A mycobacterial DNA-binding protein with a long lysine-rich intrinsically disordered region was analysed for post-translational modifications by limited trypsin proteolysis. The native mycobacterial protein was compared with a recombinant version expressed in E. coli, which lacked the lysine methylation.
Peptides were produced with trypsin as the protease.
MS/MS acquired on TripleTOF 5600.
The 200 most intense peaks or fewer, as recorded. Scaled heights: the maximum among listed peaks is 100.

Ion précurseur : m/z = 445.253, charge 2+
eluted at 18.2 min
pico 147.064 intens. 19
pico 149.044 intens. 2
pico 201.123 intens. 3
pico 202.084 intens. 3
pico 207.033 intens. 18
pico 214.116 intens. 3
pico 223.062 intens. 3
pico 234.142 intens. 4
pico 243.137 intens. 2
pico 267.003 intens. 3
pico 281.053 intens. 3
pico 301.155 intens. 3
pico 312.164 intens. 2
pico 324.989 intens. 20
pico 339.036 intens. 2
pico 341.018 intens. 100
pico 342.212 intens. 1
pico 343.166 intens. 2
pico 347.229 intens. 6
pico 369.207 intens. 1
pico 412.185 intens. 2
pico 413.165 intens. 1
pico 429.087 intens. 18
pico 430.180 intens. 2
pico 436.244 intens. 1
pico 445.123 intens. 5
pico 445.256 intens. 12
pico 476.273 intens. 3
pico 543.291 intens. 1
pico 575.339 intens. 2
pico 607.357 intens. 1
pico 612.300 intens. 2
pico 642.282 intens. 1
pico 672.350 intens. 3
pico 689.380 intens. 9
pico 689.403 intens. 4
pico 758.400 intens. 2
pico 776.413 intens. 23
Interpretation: ISNVELSK, probability 99%
Mods: none
Molecular formula: C38H68N10O14
Intensity explained: 20%
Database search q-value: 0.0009
Protein: Leucine-responsive regulatory protein (lrp, P0ACJ2)
Location: 29-36
Protein's organism: Escherichia coli
Neutral mass: 888.491 Da
Residues the ladder does not order: S7-K8
Labelled peaks: 234.142 y2, 347.229 y3, 476.273 y4, 575.339 y5, 689.380 y6, 776.413 y7, 201.123 b2, 672.350 y6-NH3, 758.400 y7-H2O, 436.244 parent-H2O^2